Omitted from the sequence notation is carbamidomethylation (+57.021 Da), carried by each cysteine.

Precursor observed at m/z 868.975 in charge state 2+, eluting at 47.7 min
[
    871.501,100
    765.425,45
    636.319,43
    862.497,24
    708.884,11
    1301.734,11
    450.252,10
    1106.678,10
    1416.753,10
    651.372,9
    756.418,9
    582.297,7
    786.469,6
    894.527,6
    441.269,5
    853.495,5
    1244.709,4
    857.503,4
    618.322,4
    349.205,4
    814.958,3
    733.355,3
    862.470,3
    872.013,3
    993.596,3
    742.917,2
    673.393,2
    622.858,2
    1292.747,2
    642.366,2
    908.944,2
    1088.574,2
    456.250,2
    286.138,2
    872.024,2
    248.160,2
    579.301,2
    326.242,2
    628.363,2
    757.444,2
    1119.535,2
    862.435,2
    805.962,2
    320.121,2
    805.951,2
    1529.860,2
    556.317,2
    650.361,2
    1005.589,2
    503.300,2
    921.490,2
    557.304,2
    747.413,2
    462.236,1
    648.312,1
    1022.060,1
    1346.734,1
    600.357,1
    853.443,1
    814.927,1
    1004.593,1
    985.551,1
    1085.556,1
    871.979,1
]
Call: NYINLDPVIIPHSGGK [highly likely, 90%]
Mods: none; Molecular formula: C79H125N21O23; Share of listed intensity explained: 4%; Bond coverage: 4 of 15; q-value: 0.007; From protein: 30S ribosomal protein S7 (NEF87_001569, A0ABY6HS41); Position in protein: 71-86; Taxon: Candidatus Lokiarchaeum; Neutral mass: 1735.935 Da
Peak assignments: y6 (582.30), b5 (618.32), b6 (733.36), y10 isotope (1005.59), y13 (1346.73), y10 (1004.59)

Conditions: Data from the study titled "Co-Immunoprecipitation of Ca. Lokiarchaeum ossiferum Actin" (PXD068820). Species sampled: Candidatus Lokiarchaeum ossiferum. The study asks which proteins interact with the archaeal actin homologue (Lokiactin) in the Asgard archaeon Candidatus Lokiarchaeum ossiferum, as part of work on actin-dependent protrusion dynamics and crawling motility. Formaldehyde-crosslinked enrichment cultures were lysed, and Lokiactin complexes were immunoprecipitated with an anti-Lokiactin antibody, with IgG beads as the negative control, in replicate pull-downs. Sample conditions: material: formaldehyde-crosslinked cell lysate; treatment: IgG beads (control); extract: immunoprecipitation, on-bead digest. Digest: trypsin. The instrument in this experiment was timsTOF HT.